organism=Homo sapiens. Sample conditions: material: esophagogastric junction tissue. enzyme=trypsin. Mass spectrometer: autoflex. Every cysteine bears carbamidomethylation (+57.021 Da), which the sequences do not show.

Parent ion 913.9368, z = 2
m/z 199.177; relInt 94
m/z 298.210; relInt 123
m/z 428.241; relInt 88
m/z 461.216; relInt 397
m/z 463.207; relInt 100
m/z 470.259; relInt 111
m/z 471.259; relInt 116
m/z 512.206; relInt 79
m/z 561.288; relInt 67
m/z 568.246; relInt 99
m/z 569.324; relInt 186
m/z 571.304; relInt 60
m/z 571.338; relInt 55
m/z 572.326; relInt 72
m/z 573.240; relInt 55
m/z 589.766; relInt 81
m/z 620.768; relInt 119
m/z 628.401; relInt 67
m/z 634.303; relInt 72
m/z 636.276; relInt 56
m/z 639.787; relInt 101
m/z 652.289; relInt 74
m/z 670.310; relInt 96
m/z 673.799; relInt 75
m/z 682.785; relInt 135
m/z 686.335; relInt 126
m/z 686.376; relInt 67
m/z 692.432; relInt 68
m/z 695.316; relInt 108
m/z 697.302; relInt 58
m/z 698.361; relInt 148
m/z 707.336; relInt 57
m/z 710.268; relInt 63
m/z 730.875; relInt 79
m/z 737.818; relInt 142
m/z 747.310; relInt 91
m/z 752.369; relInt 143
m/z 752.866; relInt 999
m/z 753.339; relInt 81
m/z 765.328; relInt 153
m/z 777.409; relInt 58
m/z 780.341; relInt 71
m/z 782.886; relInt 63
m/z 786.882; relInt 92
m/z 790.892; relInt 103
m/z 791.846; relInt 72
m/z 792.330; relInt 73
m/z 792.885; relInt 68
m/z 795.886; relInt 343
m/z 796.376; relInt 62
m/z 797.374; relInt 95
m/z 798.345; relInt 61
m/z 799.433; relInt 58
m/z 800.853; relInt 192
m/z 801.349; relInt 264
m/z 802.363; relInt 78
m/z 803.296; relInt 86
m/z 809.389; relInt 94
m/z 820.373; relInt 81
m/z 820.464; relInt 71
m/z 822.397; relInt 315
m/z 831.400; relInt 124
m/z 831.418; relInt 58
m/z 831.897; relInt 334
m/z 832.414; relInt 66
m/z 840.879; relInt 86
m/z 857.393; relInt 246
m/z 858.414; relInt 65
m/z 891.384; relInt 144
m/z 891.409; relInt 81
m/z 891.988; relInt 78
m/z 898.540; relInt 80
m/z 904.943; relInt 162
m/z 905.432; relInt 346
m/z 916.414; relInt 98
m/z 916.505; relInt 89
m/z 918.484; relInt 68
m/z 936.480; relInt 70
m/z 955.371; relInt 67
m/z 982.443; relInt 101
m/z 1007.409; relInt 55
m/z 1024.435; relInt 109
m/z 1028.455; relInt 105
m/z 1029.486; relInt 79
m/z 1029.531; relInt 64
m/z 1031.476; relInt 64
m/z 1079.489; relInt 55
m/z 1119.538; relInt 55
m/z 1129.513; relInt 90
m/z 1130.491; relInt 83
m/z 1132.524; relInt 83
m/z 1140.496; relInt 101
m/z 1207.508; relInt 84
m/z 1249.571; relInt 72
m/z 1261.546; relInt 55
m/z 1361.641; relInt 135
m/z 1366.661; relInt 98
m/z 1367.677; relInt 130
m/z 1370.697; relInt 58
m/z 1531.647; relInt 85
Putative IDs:
#1 ILAGDVETHAEMVHSAF, confident
Modified residues: none
Molecular formula: C80H123N21O26S
Backbone bonds with an ion: 14 of 16
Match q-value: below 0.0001
Protein match: Adenylyl cyclase-associated protein 2 (CAP2, P40123)
Position in protein: 66-82
Species: Homo sapiens
Precursor neutral mass: 1825.859 Da
Specificity: one end was not made by the enzyme
Matched peaks: {"a(2)": 199.177, "b(3)": 298.210, "y(4)": 461.216, "b(5)": 470.259, "b(6)": 569.324, "y(11)-18^2+": 620.768, "b(12)^2+": 634.303, "y(12)-18^2+": 670.310, "b(7)": 698.361, "b(14)^2+": 752.369, "y(14)^2+": 765.328, "b(15)-18^2+": 786.882, "y(15)-18^2+": 791.846, "b(15)^2+": 795.886, "b(8)": 799.433, "y(15)^2+": 800.853, "y(15)^2+ iso1": 801.349, "y(7)-18": 802.363, "y(7)": 820.373, "b(16)-18^2+": 822.397, "b(16)^2+": 831.400, "y(16)^2+": 857.393, "y(8)": 891.409, "precursor-18^2+": 904.943, "precursor-17^2+": 905.432, "b(9)-18": 918.484, "b(9)": 936.480, "y(9)": 1028.455, "y(10)": 1129.513, "b(12)-18": 1249.571, "b(13)": 1366.661}